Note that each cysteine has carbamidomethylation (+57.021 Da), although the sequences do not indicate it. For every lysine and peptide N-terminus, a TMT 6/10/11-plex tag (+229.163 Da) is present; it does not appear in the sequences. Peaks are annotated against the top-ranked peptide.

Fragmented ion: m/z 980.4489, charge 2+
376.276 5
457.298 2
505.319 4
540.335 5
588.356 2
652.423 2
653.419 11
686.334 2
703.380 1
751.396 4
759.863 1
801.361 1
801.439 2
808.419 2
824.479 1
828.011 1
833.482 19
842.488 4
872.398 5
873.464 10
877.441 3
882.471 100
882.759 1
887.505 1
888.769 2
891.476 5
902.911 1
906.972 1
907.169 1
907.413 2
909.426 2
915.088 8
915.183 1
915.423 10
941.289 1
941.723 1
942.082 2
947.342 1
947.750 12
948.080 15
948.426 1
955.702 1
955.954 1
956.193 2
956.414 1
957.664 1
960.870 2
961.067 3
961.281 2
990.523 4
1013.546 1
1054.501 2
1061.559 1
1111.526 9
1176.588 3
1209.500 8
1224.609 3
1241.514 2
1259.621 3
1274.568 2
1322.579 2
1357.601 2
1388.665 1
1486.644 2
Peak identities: b4-H3PO4 (653.419), y8-H3PO4 (1111.526), y8 (1209.500), b3-H3PO4 (540.335), y1 (376.276), y5 (872.398), b4 (751.396), y2 (505.319), b7-H3PO4 (990.523), b6-H3PO4 (877.441), b9-H3PO4 (1176.588), y9-H3PO4 (1224.609), y3-H3PO4 (588.356), b11-H3PO4 (1486.644), y3 (686.334), b10-H3PO4 (1357.601), y7-H3PO4 (1054.501), b9 (1274.568), b5 (808.419), b2 (457.298), y9 (1322.579), y4 (801.361), b8-H3PO4 (1061.559), y6-H3PO4 (887.505), y4-H3PO4 (703.380), y11-H3PO4²⁺ (759.863)
Interpretation: NIT(ph)IGS(ph)LADT(ph)EK
Match probability: 0.99
Lower-ranked matches: none
Matched intensity: 27%; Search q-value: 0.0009; Source protein: Uncharacterized protein (PF3D7_1227700, Q8I5E1); Position in protein: 676-687; Species: Plasmodium falciparum; Order not shown by the fragments: N1-I2, S6-L7

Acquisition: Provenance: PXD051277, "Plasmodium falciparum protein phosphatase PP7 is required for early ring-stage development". Source species: Plasmodium falciparum 3D7. Conditions of this sample: strain: 3D7 DiCre PP7-HA:loxP; material: schizonts (saponin-lysed parasite pellet); medium: RPMI 1640 with Albumax II in human erythrocytes; extract: SMOAC phosphopeptide enrichment, basic reversed-phase fractionation; tmt channels: vehicle (DMSO) vs rapamycin-induced PP7 disruption, 5 each; fraction: fraction 4. Proteolytic enzyme: trypsin. The instrument in this experiment was Orbitrap Eclipse; ions were fragmented by CID.